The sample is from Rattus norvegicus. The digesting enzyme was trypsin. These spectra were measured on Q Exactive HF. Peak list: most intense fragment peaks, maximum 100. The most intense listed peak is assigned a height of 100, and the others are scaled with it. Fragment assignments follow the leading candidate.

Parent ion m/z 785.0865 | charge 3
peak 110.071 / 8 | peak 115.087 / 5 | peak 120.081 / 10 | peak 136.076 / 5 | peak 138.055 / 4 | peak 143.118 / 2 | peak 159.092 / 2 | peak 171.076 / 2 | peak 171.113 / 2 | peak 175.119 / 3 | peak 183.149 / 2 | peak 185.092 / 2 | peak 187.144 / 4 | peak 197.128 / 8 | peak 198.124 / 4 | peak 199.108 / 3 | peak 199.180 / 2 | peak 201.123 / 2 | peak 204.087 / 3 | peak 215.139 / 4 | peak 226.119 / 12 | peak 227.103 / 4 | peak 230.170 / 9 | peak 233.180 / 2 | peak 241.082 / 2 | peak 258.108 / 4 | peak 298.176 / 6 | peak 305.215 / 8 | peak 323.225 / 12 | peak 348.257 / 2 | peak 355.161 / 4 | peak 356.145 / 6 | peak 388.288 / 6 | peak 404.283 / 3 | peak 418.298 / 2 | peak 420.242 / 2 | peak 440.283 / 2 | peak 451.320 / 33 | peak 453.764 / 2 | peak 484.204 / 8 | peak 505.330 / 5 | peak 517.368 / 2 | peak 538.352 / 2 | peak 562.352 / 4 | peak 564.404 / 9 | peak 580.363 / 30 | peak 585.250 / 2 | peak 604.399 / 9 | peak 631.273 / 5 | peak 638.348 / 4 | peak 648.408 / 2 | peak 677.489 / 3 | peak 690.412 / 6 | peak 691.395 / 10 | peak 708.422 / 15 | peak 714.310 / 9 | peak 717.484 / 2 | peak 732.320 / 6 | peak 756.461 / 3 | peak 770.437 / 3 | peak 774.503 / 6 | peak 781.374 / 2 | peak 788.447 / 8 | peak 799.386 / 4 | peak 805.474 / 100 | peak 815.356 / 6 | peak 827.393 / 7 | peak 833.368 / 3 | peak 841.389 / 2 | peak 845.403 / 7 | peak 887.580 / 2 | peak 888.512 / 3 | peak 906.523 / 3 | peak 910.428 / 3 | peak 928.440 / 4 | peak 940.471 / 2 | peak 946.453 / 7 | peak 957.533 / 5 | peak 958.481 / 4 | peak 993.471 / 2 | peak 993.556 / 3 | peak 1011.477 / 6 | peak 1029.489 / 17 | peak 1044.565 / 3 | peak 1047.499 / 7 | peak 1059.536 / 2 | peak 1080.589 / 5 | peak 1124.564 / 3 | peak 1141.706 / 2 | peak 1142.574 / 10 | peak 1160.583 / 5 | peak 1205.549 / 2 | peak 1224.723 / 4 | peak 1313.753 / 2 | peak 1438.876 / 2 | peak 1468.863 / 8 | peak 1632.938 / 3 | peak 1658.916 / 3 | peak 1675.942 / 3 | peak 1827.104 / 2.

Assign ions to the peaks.
* 451.320 = y1 +K(tmtpro)
* 580.363 = y2 +E
* 708.422 = y3 +Q
* 805.474 = y4 +P
* 906.523 = y5 +T
* 453.764 = y5^2+
* 993.556 = y6 +S
* 1080.589 = y7 +S
* 215.139 = b2 +IT
* 799.386 = b7
* 946.453 = b8 +F
* 1047.499 = b9 +T
* 1160.583 = b10 +L
* 562.352 = y2-H2O
* 690.412 = y3-H2O
* 691.395 = y3-NH3
* 788.447 = y4-NH3
* 888.512 = y5-H2O
* 197.128 = b2-H2O
* 298.176 = b3-H2O
* 781.374 = b7-H2O
* 928.440 = b8-H2O
* 1029.489 = b9-H2O
* 1142.574 = b10-H2O
* 187.144 = a2
* 171.113 = int(TP-CO)
* 198.124 = int(PQ-CO)
* 199.108 = int(TP)
* 201.123 = int(IS)
* 226.119 = int(PQ)
* 227.103 = int(PE)
* 258.108 = int(EQ)
* 355.161 = int(PQE)
* 356.145 = int(PEE)
* 484.204 = int(PEEQ)
* 631.273 = int(PEEQF)
* 732.320 = int(PEEQFT)
* 120.081 = immonium F
* 305.215 = cleaved tag

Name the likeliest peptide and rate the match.
ITTPEEQFTLISSTPQEK(tmtpro)
Reliability: very high, 99%
Competing matches: none in contention

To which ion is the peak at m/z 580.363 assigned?
The annotation at m/z 580.363 is y2, which stands for the last 2 residues (EK), charge 1+.

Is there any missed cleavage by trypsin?
None present.

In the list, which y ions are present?
y1, y2, y3, y4, y5, y6 and y7.

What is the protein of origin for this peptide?
Alsin (Als2, P0C5Y8), residues 970 to 987.